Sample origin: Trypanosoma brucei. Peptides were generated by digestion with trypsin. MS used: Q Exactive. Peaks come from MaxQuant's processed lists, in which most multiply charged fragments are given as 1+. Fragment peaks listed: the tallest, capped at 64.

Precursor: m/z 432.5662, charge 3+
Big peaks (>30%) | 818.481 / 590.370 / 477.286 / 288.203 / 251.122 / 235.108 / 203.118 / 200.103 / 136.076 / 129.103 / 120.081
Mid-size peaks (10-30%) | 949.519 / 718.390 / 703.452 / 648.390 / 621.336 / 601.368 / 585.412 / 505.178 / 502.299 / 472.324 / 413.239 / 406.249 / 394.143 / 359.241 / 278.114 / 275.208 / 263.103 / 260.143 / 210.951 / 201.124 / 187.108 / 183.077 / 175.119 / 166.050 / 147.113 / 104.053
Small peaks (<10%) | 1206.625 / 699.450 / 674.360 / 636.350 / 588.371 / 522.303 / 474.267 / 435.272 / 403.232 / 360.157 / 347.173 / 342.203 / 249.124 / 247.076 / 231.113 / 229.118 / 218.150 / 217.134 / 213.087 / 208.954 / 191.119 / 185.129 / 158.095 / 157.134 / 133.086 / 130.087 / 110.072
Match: AQFMDIIAMKK
Est. probability: 0.99
Other possibilities: none close
Modified residues: none
Formula: C58H98N14O15S2
Intensity explained: 46%
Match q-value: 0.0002
Species: Trypanosoma brucei
Residues the ladder does not order: A1-Q2
Annotated peaks: 104.053 [immonium M], 120.081 [immonium F], 129.103 [y1-H2O], 130.087 [y1-NH3], 147.113 [y1], 183.077 [b2-NH3], 200.103 [b2], 275.208 [y2], 342.203 [DII internal], 347.173 [b3], 360.157 [MDI internal], 394.143 [FMD internal], 406.249 [y3], 413.239 [DIIA internal], 477.286 [y4], 590.370 [y5], 703.452 [y6], 818.481 [y7], 949.519 [y8]